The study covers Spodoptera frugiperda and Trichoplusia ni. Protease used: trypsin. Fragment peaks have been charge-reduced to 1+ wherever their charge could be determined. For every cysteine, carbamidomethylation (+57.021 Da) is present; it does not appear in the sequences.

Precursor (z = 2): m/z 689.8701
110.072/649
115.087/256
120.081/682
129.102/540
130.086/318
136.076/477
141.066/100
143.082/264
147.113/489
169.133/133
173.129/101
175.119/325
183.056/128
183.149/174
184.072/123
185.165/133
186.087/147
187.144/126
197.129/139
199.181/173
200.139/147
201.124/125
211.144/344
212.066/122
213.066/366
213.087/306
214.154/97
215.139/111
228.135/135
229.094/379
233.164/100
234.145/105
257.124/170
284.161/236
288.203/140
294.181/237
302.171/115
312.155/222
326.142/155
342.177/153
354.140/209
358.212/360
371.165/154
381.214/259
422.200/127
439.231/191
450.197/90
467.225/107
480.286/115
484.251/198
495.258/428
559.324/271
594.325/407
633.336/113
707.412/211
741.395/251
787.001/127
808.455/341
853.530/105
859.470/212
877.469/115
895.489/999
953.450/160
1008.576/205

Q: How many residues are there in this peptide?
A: A total of 13 residues.

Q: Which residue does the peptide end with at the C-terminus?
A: Lysine (K)

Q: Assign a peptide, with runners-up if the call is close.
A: AANNLSTIVNSFK
Match confidence: 0.99

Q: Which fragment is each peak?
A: 115.087 -> a2, 120.081 -> Imm-F, 129.102 -> y1-H2O, 130.086 -> y1-NH3, 143.082 -> b2, 147.113 -> y1, 173.129 -> internal-LS-CO, 186.087 -> internal-AN, 187.144 -> internal-TI-CO, 197.129 -> internal-TI-H2O, 200.139 -> internal-NL-CO, 201.124 -> internal-LS, 215.139 -> internal-TI, 228.135 -> internal-NL, 229.094 -> internal-NN, 257.124 -> b3, 284.161 -> internal-LST-H2O, 294.181 -> y2, 302.171 -> internal-LST, 342.177 -> internal-NNL, 354.140 -> b4-NH3, 371.165 -> b4, 381.214 -> y3, 467.225 -> b5-NH3, 484.251 -> b5, 495.258 -> y4, 594.325 -> y5, 707.412 -> y6, 808.455 -> y7, 877.469 -> y8-H2O, 895.489 -> y8, 1008.576 -> y9

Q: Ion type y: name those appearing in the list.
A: y1, y2, y3, y4, y5, y6, y7, y8 and y9.

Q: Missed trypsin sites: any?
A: Missed sites: 0.